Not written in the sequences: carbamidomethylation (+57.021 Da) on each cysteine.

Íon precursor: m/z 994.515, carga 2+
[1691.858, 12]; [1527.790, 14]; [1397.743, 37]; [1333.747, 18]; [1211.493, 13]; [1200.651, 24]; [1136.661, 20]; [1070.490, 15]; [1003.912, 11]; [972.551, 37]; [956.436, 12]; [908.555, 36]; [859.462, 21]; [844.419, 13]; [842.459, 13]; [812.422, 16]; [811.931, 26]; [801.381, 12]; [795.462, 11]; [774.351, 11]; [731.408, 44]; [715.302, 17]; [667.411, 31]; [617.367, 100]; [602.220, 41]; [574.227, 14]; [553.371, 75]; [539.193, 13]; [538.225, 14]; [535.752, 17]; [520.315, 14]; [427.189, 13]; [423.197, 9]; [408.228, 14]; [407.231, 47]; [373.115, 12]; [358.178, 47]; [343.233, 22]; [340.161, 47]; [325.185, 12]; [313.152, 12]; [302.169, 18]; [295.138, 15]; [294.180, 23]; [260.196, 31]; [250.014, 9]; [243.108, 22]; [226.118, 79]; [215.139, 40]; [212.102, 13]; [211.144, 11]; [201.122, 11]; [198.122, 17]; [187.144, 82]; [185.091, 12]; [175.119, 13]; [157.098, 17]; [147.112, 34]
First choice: TISPQNM(ox)DILQNPLM(ox)IK (99%)
Formula: C85H146N22O28S2
Theoretical neutral mass: 1987.0118 Da
Share of listed intensity explained: 64%
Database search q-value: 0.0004
Protein match: Alpha-N-acetylgalactosaminidase (Naga, Q9QWR8)
Organism: Mus musculus
Observed mass: 1987.015 Da
Fragment ions: 147.112 y1 | 260.196 y2 | 407.231 y3 | 520.315 y4 | 617.367 y5 | 731.408 y6 | 859.462 y7 | 972.551 y8 | 1200.651 y10 | 215.139 b2 | 302.169 b3 | 343.233 y3-64 | 553.371 y5-64 | 667.411 y6-64 | 908.555 y8-64 | 1136.661 y10-64 | 1397.743 y12-64 | 187.144 a2 | 295.138 internal SPQ-18 | 313.152 internal SPQ | 325.185 internal NPL | 340.161 internal PQN | 358.178 internal PLM(ox) | 427.189 internal SPQN | 602.220 internal PQNM(ox)D | 715.302 internal PQNM(ox)DI

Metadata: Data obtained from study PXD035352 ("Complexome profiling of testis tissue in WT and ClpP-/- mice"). Species of origin: Mus musculus. Sample conditions: run type: fraction series; material: testis mitochondria; genotype: ClpP knockout; extract: digitonin-solubilised mitochondrial complexes, blue native gel slice. Protein digestion was performed with trypsin. Which instrument and fragmentation? Q Exactive and HCD.